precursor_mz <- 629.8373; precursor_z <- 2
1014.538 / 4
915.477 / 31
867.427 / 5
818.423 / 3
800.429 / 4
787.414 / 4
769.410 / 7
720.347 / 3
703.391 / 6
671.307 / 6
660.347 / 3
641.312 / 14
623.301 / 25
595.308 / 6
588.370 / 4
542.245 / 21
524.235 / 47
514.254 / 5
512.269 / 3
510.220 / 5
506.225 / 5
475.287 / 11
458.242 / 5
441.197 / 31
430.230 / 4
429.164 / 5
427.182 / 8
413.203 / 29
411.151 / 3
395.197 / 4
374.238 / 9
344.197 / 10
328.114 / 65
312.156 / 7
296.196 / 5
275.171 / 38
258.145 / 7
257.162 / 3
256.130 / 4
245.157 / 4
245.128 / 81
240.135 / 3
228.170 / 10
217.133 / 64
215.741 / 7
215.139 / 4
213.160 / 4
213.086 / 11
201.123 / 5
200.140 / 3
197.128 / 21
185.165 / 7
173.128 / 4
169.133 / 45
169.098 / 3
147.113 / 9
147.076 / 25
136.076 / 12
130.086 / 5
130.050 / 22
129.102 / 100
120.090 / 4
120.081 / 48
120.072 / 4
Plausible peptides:
#1 FPVPDDITVKQ, probability 0.99
Modifications: none
Calculated mass: 1257.6605 Da
Error: -0.4 ppm
Cleavages seen: 9 of 10
Marked peaks:
- y1, 147.08
- y2, 275.17
- y3, 374.24
- y4, 475.29
- y5, 588.37
- y6, 703.39
- y7, 818.42
- y8, 915.48
- y8++, 458.24
- y9, 1014.54
- b2, 245.13
- b3, 344.20
- b6, 671.31
- y1-NH3, 130.05
- y2-H2O, 257.16
- y2-NH3, 258.15
- b8-H2O, 867.43
- a2, 217.13
- int VPD, 312.16
- int PDD, 328.11
- int VPDD, 427.18
- int PDDI, 441.20
- int PVPDD, 524.24
- int PDDIT, 542.25
- int PDDITV, 641.31
- imm F, 120.08

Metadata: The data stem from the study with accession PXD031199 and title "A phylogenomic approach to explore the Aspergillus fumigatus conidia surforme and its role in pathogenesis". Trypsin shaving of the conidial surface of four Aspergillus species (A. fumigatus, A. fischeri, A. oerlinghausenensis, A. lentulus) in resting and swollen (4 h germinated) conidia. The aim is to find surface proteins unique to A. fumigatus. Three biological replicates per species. Experimental condition: material: conidial surface peptides (trypsin shaving); medium: potato dextrose agar. The digest was prepared with trypsin. Data were collected on Q Exactive HF.